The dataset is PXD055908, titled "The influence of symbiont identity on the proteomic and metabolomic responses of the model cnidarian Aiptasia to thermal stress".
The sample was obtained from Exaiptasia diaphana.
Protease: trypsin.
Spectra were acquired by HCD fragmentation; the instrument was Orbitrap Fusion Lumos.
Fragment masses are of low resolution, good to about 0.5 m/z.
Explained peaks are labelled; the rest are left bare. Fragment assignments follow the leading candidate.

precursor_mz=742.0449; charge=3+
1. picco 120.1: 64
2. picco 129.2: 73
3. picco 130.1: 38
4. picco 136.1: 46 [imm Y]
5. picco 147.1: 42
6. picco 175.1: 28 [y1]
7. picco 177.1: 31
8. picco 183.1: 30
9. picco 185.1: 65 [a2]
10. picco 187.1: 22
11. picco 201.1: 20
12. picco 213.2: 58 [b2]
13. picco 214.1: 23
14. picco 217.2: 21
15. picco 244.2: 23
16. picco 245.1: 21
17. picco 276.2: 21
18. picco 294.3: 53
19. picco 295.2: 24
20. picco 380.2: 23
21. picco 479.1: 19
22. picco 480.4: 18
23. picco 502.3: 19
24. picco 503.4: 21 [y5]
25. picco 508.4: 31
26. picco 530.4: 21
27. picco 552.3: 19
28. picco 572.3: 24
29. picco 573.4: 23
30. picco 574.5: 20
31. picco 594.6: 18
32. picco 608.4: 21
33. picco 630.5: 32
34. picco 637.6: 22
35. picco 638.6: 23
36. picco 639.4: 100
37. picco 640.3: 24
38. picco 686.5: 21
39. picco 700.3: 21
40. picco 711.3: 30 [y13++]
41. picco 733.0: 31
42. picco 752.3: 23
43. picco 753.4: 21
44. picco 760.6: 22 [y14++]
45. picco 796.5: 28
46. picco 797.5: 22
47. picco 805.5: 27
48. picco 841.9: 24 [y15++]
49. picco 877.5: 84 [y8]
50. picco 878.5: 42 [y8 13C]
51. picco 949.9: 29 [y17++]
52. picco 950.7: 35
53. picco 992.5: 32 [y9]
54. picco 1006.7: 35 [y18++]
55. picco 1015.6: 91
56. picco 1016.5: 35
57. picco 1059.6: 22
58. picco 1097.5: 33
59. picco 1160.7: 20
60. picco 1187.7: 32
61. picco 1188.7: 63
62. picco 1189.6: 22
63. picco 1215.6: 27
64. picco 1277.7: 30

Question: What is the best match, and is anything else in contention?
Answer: {"VLITDYVADNKDPNYTGAVR": 0.99}

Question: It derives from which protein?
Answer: Uncharacterized protein (A0A913X0D8), residues 89 to 108 (other genes whose proteins hold it: 1).

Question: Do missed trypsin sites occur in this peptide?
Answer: Yes: after K11 (1 in all).

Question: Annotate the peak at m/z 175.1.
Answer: Ion: y1. m/z: 175.1. Corresponds to the last residue (R), charge 1+.

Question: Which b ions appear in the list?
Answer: b2.